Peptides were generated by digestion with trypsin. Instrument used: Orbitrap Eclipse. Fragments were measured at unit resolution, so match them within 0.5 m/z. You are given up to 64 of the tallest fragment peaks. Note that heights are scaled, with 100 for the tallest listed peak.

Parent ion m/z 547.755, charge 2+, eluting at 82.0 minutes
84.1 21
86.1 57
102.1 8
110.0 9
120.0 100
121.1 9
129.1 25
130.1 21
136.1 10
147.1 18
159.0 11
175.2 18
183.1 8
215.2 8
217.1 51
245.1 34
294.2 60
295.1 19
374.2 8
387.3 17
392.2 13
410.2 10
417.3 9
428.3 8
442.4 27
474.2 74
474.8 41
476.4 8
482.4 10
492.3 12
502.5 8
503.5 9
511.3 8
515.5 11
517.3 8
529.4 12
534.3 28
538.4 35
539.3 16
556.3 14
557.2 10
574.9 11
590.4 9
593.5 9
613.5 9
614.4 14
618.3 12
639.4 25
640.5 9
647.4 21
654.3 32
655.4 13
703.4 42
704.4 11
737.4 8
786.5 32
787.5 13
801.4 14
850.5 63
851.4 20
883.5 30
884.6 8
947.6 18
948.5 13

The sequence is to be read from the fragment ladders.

For precursor m/z 547.755 and charge 2+: neutral mass 1093.495 Da.

Here is the y series, read from the C-terminus and starting from water plus a proton (19.018):
y1 147.1: +128.1 = K/Q
y2 294.2: +147.1 = F
y4 556.3: +262.1 = possibly D + F, or D + M(+15.99), or M + M, or V + Y
y5 703.4: +147.1 = F
y6 850.5: +147.1 = F
y7 947.6: +97.1 = P
Intact peptide (MH+) less the final y ion: 146.9 = F

b-ion ladder, read starting at the N-terminus, from a single proton (1.007):
b2 245.1: +244.1 = possibly D + E, or F + P, or L/I + M, or M(+15.99) + P
b3 392.2: +147.1 = F
b 801.4: +409.2 = a stretch of undetermined residues
Going from the last b ion to the whole peptide (MH+ minus water): 275.1 = possibly C(+57.02) + D, or F + K/Q, or K/Q + M(+15.99)

What the steps support is FPFF<262.1>F(K/Q); they leave the rest open.

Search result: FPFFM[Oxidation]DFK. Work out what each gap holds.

M[Oxidation]D accounts for the 262.1 gap (calc. 262.062).
Whole peptide: calculated 1093.494 Da, measured 1093.495.

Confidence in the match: 0.99
Matched peaks: 129.1 [y1-H2O] | 147.1 [y1] | 217.1 [a2] | 245.1 [b2] | 294.2 [y2] | 374.2 [b3-H2O] | 392.2 [b3] | 474.2 [y7²⁺] | 511.3 [a4] | 538.4 [precursor-H2O²⁺] | 556.3 [y4] | 703.4 [y5] | 704.4 [y5 M+1] | 801.4 [b6] | 850.5 [y6] | 851.4 [y6 M+1] | 947.6 [y7] | 948.5 [y7 M+1]